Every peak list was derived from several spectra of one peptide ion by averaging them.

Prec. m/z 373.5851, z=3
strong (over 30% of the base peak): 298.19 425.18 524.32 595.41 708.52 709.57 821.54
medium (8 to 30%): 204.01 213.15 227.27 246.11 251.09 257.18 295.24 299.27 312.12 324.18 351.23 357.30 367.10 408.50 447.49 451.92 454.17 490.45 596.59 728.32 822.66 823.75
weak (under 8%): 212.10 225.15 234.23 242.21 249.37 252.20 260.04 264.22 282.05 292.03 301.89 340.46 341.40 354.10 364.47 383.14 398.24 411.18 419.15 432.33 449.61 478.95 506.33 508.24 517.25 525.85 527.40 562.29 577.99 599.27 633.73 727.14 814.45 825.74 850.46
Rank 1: LAILLAVLHR (almost certain, 99%)
Mods: none
Monoisotopic mass: 1117.7335 Da
Share of listed intensity explained: 44%
Protein: DNA repair protein RadA (radA, P24554)
Residues: 338-347
Protein's organism: Escherichia coli
Peak assignments:
m/z 213.15: y3(2+)
m/z 295.24: y2-NH3
m/z 312.12: y2
m/z 425.18: y3
m/z 524.32: y4
m/z 595.41: b6 or y5
m/z 708.52: y6
m/z 709.57: y6 13C
m/z 821.54: y7
m/z 822.66: y7 13C

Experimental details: Taxonomy: Escherichia coli. Fragmentation | HCD. Fragments were measured at unit resolution, so match them within 0.5 m/z.